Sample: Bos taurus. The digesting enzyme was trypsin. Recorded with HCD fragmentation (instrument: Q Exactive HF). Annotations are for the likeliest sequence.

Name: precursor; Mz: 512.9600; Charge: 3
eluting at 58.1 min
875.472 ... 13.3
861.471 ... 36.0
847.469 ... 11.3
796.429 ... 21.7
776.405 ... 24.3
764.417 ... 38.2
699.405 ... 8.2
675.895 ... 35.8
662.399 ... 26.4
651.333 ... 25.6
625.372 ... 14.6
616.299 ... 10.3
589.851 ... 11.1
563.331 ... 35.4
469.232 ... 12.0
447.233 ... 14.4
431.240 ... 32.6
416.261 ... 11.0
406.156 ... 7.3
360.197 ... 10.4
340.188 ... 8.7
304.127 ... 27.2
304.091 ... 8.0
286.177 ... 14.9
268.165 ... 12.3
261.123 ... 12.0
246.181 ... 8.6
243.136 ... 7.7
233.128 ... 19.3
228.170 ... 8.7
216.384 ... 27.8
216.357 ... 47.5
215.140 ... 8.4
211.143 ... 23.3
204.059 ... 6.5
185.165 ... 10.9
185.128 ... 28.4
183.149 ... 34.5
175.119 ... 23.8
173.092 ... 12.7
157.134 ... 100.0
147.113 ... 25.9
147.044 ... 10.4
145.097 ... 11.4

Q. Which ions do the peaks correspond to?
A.
| m/z | ion |
|---|---|
| 175.119 | y1 |
| 360.197 | b6++ |
| 416.261 | y3 |
| 563.331 | y4 |
| 662.399 | y5 |
| 776.405 | b7 |
| 875.472 | b8 |

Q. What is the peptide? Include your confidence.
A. RLNAYTGVVFLQR
Posterior probability: 0.99
Not ruled out: nothing close

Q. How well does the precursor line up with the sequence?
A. theoretical_mz=512.9597; error=+0.6 ppm.

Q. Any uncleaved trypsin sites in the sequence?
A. Cleavage was missed after R1, for a total of 1.